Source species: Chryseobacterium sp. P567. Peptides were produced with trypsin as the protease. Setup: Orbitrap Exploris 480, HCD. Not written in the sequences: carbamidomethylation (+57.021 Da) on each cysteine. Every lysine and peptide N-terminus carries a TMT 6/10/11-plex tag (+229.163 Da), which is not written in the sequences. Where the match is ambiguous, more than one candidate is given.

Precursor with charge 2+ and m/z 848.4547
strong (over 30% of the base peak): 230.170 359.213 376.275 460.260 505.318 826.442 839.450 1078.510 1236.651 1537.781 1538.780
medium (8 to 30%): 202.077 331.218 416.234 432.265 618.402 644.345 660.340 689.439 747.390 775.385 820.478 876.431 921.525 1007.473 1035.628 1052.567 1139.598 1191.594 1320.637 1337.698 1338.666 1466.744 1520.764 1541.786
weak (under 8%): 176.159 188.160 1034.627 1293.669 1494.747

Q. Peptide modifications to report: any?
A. No, there is none to report.

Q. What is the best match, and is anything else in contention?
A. ETPSMTMALEK
Confidence: 0.99

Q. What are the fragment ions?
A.
m/z 230.170: whole tag
m/z 1236.651: y9
m/z 460.260: b2
m/z 359.213: b1
m/z 376.275: y1
m/z 1078.510: b8
m/z 839.450: precursor-H2O^2
m/z 505.318: y2
m/z 689.439: y4
m/z 618.402: y3
m/z 1337.698: y10
m/z 432.265: a2
m/z 921.525: y6
m/z 1007.473: b7
m/z 1320.637: b10
m/z 331.218: a1
m/z 1191.594: b9
m/z 820.478: y5
m/z 876.431: b6
m/z 775.385: b5
m/z 644.345: b4
m/z 1139.598: y8
m/z 1052.567: y7
m/z 747.390: a5

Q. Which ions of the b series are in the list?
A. b1, b2, b4, b5, b6, b7, b8, b9 and b10.

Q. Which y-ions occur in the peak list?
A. y1, y2, y3, y4, y5, y6, y7, y8, y9 and y10.

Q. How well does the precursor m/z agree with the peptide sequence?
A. Calc. m/z 848.4567, error -2.4 ppm.